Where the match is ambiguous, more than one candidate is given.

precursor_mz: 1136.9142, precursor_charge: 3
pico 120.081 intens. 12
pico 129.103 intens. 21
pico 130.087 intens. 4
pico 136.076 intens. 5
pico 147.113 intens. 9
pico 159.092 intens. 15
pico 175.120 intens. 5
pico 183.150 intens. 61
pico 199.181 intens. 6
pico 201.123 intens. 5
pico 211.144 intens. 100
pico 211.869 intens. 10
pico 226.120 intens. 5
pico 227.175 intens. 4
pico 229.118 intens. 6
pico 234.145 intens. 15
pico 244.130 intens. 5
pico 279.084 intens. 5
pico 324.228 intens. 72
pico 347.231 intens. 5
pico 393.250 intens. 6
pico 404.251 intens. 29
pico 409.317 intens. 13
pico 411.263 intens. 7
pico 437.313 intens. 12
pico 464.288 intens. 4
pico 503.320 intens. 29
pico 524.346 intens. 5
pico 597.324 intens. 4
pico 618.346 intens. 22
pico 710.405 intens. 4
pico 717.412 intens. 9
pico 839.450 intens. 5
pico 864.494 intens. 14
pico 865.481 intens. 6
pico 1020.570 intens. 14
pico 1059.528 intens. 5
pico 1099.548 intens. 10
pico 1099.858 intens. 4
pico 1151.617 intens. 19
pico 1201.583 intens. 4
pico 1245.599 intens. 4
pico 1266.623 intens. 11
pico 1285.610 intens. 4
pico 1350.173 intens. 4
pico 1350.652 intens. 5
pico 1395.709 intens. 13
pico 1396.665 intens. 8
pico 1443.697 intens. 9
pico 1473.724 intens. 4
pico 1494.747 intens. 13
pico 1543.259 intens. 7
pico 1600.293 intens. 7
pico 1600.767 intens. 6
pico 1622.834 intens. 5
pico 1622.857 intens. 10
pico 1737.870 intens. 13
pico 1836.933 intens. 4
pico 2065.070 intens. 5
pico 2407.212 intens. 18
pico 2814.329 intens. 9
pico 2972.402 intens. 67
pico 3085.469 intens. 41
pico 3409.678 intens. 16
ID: IPIISADEYGWVEVVDKVEDMGVFVDVGLSK [0.99]
Mods: none
Chemical formula: C156H242N34O49S
Explained intensity: 87%
Backbone bonds with an ion: 28 of 30
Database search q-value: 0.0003
What each peak is: 120.08 -> F immonium, 129.10 -> y1-H2O, 130.09 -> y1-NH3, 136.08 -> Y immonium, 147.11 -> y1, 159.09 -> W immonium, 183.15 -> a2, 199.18 -> int II-CO, 201.12 -> int IS, 211.14 -> b2, 227.18 -> int II, 229.12 -> int VE, 234.15 -> y2, 244.13 -> int DK, 324.23 -> b3, 347.23 -> y3, 404.25 -> y4, 409.32 -> a4, 411.26 -> int PIIS, 437.31 -> b4, 503.32 -> y5, 524.35 -> b5, 597.32 -> int PIISAD, 618.35 -> y6, 710.41 -> b7, 717.41 -> y7, 839.45 -> b8, 864.49 -> y8, 1020.57 -> y10, 1059.53 -> b10, 1151.62 -> y11, 1245.60 -> b11, 1266.62 -> y12, 1350.17 -> y24²⁺, 1395.71 -> y13, 1473.72 -> b13, 1494.75 -> y14, 1543.26 -> y28²⁺, 1622.83 -> b30-H2O²⁺, 1622.86 -> y15, 1737.87 -> y16, 1836.93 -> y17, 2065.07 -> y19, 2407.21 -> y22, 2814.33 -> y25, 2972.40 -> y27, 3085.47 -> y28

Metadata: Sample: Bacillus subtilis subsp. subtilis str. 168. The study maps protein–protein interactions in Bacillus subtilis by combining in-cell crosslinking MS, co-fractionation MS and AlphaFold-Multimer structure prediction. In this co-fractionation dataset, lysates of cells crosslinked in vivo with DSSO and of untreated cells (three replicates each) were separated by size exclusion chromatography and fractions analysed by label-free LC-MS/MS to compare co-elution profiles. The enzyme used for digestion was trypsin. Instrument = Q Exactive.